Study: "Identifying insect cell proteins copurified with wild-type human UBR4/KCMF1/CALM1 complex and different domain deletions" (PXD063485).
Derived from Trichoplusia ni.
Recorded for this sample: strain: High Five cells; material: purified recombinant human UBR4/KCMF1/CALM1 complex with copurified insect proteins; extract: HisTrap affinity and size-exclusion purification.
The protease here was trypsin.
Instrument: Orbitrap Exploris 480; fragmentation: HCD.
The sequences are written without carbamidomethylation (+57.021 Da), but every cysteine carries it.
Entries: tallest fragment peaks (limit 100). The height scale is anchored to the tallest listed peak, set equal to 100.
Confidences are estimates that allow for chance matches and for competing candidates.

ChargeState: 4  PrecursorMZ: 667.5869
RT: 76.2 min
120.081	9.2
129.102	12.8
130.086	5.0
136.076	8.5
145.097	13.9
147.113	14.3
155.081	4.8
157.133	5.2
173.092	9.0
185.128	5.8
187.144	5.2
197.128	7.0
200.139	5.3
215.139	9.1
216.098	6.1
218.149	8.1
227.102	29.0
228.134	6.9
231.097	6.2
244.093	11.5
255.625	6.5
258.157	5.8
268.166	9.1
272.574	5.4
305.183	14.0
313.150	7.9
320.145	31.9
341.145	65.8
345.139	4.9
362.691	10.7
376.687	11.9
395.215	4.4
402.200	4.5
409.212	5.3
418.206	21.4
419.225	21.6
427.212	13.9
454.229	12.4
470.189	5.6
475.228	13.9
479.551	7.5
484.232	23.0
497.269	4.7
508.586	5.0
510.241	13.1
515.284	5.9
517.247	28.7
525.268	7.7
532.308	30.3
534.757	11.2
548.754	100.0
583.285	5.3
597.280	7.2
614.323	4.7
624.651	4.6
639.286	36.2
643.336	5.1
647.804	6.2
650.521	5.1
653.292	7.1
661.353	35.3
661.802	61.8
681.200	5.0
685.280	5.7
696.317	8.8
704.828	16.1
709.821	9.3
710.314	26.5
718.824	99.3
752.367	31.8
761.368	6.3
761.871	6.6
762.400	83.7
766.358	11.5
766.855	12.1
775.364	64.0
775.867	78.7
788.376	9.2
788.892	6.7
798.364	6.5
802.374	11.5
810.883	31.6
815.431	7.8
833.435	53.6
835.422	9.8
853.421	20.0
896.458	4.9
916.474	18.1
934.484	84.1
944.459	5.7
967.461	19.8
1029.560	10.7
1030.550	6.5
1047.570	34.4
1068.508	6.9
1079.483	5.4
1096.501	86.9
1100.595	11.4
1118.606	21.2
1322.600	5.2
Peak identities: [(129.102, "y_1-H2O"), (130.086, "y_1-NH3"), (145.097, "internal TA-CO"), (147.113, "y_1"), (155.081, "internal TA-H2O"), (157.133, "internal LA-CO"), (173.092, "internal TA"), (185.128, "internal LA"), (187.144, "internal IT-CO"), (197.128, "internal IT-H2O"), (200.139, "y_2-H2O"), (215.139, "internal IT"), (216.098, "internal TN"), (218.149, "y_2"), (227.102, "internal EP"), (228.134, "internal NL"), (231.097, "internal TE"), (244.093, "internal NE"), (255.625, "b_4++"), (258.157, "b_2"), (305.183, "y_3"), (320.145, "b_5++"), (341.145, "internal NEP"), (345.139, "internal TNE"), (376.687, "b_6++"), (395.215, "b_3"), (402.200, "y_4-NH3"), (418.206, "b_7-H2O++"), (419.225, "y_4"), (427.212, "b_7++"), (454.229, "internal PENL"), (470.189, "internal NEPE"), (475.228, "b_8-H2O++"), (479.551, "b_12+++"), (484.232, "b_8++"), (510.241, "b_4"), (515.284, "y_5-NH3"), (517.247, "b_13+++"), (525.268, "internal PENLA"), (532.308, "y_5"), (548.754, "b_9++"), (597.280, "b_10++"), (639.286, "b_5"), (643.336, "y_6-H2O"), (653.292, "b_11-NH3++"), (661.353, "y_6"), (661.802, "b_11++"), (709.821, "b_12-H2O++"), (710.314, "b_12-NH3++"), (718.824, "b_12++"), (752.367, "b_6"), (762.400, "y_7"), (766.358, "b_13-H2O++"), (766.855, "b_13-NH3++"), (775.364, "b_13++"), (775.867, "b_13++ M+1"), (802.374, "b_14-NH3++"), (810.883, "b_14++"), (815.431, "y_8-H2O"), (833.435, "y_8"), (853.421, "b_7"), (916.474, "y_9-H2O"), (934.484, "y_9"), (944.459, "b_17-H2O++"), (967.461, "b_8"), (1029.560, "y_10-H2O"), (1030.550, "y_10-NH3"), (1047.570, "y_10"), (1068.508, "b_19++"), (1079.483, "b_9-NH3"), (1096.501, "b_9"), (1100.595, "y_11-H2O"), (1118.606, "y_11"), (1322.600, "b_11")]
Sequence: RTHDEITNEPENLALTATELNSAK
Probability correct: 99%
Close rivals: none close
PTMs: none
Molecular formula: C111H183N33O43
Calculated mass: 2666.3148 Da
Precursor mass error: +1.4 ppm
Matched intensity: 90%
Bonds covered: 22 of 23
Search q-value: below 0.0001
Precursor neutral mass: 2666.318 Da